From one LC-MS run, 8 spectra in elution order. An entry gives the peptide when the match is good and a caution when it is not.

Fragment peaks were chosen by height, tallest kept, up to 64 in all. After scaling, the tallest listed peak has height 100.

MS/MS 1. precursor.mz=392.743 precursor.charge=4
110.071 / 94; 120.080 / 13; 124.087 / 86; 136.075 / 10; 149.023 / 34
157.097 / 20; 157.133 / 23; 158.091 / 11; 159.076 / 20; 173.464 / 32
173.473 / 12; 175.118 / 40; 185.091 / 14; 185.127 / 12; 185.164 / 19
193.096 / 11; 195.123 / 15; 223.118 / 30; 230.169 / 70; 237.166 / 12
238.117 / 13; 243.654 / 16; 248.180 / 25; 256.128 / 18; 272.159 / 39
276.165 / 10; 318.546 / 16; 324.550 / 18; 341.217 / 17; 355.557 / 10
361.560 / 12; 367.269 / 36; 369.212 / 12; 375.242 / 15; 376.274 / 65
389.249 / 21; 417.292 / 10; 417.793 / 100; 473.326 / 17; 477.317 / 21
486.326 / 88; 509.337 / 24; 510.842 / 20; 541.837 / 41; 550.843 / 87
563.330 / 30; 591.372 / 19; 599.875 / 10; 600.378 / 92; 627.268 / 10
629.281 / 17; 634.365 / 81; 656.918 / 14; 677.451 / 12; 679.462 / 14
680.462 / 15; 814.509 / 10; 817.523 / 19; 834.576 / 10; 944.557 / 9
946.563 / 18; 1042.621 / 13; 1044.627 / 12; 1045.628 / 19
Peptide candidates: no reliable match
Observed mass: 1566.943 Da

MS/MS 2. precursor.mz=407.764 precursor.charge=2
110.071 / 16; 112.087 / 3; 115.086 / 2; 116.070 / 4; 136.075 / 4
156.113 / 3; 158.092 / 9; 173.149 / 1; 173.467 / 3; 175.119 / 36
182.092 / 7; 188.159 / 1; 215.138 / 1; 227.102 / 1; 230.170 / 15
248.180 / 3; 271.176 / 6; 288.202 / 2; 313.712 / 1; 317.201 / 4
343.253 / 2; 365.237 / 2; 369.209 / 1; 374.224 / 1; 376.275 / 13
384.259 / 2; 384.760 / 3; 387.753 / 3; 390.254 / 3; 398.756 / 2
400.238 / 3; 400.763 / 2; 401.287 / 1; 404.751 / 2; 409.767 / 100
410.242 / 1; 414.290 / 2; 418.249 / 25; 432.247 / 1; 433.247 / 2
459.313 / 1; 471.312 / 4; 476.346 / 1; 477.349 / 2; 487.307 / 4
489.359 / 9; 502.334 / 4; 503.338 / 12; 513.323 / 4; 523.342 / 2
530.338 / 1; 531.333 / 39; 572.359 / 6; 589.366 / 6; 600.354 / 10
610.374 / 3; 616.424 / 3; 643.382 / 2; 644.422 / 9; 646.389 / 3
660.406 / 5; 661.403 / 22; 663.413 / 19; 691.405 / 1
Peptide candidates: unidentified
Observed mass: 813.513 Da

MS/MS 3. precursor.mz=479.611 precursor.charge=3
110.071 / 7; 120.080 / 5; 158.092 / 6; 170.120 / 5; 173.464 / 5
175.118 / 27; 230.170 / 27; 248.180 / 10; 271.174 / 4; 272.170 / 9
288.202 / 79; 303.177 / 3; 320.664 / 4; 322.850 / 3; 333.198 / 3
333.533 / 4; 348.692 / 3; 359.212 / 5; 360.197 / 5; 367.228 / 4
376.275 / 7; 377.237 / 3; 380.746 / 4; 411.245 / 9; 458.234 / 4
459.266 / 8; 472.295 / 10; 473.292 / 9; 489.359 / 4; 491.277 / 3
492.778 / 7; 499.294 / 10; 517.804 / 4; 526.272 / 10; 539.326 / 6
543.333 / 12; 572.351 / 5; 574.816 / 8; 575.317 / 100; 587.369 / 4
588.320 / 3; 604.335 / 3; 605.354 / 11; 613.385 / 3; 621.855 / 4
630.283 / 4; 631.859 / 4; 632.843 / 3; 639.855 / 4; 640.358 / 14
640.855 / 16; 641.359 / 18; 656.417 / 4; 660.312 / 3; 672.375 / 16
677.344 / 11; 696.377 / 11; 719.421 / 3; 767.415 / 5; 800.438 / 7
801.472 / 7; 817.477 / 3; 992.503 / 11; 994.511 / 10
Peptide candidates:
  [TMT6plex]-FNADK[TMT6plex]DLR (confidence 0.75)
  another sequence or form (confidence 0.25)
Observed mass: 1435.811 Da
Fragment annotation: 175.118 y(1)+, 288.202 y(2)+, 380.746 y(4)++, 377.237 b(1)+, 491.277 b(2)+, 677.344 b(4)+, 517.804 b(5)++, 575.317 b(6)++, 631.859 b(7)++, 158.092 y(1)-NH3+, 271.174 y(2)-NH3+, 660.312 b(4)-NH3+, 473.292 internal-DK[TMT6plex], 588.320 internal-DK[TMT6plex]D, 120.080 imm(F), 230.170 cleaved tag
Probable co-eluting peptide: [TMT6plex]-EIAEAGLDHVR [z=3] - 411.245 y(3)+, 472.295 b(2)+, 526.272 y(4)+, 543.333 b(3)+, 672.375 b(4)+, 696.377 y(6)+, 767.415 y(7)+, 800.438 b(6)+

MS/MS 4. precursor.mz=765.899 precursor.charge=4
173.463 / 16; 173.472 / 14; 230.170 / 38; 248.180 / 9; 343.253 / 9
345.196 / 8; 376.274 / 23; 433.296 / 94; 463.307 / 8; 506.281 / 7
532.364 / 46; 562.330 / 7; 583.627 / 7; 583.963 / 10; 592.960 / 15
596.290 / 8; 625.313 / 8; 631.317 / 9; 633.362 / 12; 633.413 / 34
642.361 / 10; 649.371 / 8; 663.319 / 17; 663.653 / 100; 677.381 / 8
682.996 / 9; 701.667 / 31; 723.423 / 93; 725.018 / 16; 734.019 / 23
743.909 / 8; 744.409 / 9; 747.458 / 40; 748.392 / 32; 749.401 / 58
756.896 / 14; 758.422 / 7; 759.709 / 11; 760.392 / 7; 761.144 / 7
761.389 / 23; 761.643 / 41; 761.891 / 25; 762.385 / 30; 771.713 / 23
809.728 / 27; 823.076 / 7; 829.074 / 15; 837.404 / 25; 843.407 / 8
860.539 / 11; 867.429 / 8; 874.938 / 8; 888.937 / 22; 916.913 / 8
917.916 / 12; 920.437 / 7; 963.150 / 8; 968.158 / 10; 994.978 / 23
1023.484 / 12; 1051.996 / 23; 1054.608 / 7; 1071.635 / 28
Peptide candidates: not identified
Observed mass: 3059.567 Da

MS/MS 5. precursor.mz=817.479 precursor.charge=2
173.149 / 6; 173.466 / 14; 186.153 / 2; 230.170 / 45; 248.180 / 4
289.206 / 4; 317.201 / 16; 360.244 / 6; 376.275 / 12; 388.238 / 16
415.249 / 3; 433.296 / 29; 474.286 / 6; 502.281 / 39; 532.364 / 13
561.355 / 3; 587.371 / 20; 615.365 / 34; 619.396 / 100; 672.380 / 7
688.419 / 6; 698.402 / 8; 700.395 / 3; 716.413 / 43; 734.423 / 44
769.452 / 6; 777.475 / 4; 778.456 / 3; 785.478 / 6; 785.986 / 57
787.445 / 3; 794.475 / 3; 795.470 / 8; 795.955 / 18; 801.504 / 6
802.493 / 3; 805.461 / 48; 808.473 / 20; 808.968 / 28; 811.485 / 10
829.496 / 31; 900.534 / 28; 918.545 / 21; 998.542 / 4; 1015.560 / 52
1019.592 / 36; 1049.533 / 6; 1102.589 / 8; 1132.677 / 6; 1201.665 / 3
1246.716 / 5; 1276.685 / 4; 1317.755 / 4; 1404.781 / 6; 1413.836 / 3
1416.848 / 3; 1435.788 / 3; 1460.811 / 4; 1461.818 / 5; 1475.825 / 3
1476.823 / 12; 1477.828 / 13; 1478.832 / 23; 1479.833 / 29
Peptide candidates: no peptide assigned
Observed mass: 1632.943 Da

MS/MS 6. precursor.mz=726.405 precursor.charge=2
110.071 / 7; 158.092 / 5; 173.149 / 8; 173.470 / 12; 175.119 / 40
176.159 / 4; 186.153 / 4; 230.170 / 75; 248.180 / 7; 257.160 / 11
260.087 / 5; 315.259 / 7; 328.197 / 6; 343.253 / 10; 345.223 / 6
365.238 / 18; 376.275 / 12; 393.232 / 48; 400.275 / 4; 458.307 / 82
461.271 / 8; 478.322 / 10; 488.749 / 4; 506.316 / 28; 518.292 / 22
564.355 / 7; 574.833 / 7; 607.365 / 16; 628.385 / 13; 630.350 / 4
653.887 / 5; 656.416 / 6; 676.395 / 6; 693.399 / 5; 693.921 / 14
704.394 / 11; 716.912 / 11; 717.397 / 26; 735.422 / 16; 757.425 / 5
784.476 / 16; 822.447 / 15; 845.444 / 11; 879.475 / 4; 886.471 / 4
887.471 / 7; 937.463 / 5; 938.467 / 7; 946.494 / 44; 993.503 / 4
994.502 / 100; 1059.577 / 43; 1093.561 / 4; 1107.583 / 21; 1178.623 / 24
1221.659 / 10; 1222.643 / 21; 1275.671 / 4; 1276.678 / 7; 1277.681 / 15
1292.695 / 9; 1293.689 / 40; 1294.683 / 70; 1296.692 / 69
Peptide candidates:
  [TMT6plex]-YLNSTADLGIR (confidence 0.35)
  [TMT6plex]-YNLSTADLGIR (confidence 0.25)
  another sequence or form (confidence 0.40)
These differ by one swap of neighbours.
Observed mass: 1450.795 Da
Fragment annotation for the first candidate: 175.119 y(1)+, 345.223 y(3)+, 458.307 y(4)+, 946.494 y(9)+, 1059.577 y(10)+, 393.232 b(1)+, 506.316 b(2)+, 879.475 b(6)+, 994.502 b(7)+, 1107.583 b(8)+, 1277.681 b(10)+, 158.092 y(1)-NH3+, 328.197 y(3)-NH3+, 365.238 a(1)+, 478.322 a(2)+, 717.397 parent-H2O++, 230.170 cleaved tag

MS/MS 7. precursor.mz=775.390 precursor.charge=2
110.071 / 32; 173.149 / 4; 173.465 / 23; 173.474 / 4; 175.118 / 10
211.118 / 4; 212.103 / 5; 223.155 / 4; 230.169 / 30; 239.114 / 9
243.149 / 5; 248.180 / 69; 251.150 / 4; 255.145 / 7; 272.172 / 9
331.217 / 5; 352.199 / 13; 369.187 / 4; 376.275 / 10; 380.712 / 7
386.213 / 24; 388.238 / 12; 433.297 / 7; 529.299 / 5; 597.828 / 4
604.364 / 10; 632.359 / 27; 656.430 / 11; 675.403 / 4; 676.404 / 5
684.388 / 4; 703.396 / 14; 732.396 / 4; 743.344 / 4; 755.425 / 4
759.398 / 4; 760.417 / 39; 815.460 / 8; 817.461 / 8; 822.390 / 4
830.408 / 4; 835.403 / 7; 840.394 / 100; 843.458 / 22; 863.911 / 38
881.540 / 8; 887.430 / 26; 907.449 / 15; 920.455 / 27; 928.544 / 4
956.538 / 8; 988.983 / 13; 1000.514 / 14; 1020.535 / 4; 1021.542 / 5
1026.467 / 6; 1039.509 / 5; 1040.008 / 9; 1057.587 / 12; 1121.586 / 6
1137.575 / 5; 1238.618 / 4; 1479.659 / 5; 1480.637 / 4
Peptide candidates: no reliable match
Observed mass: 1548.765 Da

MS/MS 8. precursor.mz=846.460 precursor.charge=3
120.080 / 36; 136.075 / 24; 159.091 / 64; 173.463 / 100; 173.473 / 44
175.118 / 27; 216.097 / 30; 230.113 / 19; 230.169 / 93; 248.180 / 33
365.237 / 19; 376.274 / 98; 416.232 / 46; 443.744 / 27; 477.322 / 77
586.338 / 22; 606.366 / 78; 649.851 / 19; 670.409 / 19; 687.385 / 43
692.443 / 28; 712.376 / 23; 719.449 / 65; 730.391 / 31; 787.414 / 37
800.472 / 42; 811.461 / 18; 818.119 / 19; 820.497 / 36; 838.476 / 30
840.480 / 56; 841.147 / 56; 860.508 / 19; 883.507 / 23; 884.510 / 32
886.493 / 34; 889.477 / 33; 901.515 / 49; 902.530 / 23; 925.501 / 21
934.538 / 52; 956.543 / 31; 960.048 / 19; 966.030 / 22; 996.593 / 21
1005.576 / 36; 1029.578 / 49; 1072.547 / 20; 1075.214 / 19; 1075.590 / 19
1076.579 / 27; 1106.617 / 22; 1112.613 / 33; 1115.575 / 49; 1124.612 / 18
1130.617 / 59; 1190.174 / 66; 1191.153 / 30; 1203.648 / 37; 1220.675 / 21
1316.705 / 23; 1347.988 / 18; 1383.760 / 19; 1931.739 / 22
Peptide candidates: unknown
Observed mass: 2536.358 Da

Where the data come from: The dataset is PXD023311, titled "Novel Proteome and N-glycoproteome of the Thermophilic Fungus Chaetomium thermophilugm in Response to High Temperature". Derived from Thermochaetoides thermophila. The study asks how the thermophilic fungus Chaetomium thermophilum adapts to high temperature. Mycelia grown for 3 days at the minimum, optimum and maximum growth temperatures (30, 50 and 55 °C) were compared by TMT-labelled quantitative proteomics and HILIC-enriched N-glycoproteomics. Recorded for this sample: strain: CGMCC 3.17990; material: mycelium; medium: CCM medium; time: 3 days growth; temperature: 30, 50 and 55 °C mixed in one TMT set; fraction: 6. Protease: trypsin. Instrument and fragmentation method: Q Exactive Plus, HCD.